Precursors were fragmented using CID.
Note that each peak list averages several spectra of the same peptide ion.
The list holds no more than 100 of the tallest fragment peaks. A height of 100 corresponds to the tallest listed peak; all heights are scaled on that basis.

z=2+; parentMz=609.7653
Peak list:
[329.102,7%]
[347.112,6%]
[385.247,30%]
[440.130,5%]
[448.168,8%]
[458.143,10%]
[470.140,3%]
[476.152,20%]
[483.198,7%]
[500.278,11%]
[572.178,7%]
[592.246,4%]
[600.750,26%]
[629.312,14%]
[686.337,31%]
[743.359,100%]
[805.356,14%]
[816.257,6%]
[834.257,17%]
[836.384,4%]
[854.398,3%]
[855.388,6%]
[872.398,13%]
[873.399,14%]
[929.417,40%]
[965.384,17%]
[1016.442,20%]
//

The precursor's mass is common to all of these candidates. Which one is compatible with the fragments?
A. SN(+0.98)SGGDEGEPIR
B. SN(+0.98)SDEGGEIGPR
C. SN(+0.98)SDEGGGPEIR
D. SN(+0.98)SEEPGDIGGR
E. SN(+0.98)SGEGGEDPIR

E fits best. b and y ions matched in the spectrum: 6 for A, 2 for B, 2 for C, 2 for D and 11 for E.

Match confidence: 0.99
Fragment assignments: 385.247 = y3, 500.278 = y4, 629.312 = y5, 686.337 = y6, 743.359 = y7, 872.398 = y8, 929.417 = y9, 1016.442 = y10, 347.112 = b4, 476.152 = b5, 834.257 = b9, 329.102 = b4-H2O, 458.143 = b5-H2O, 572.178 = b7-H2O, 816.257 = b9-H2O, 600.750 = prec-H2O++, 873.399 = y8 isotope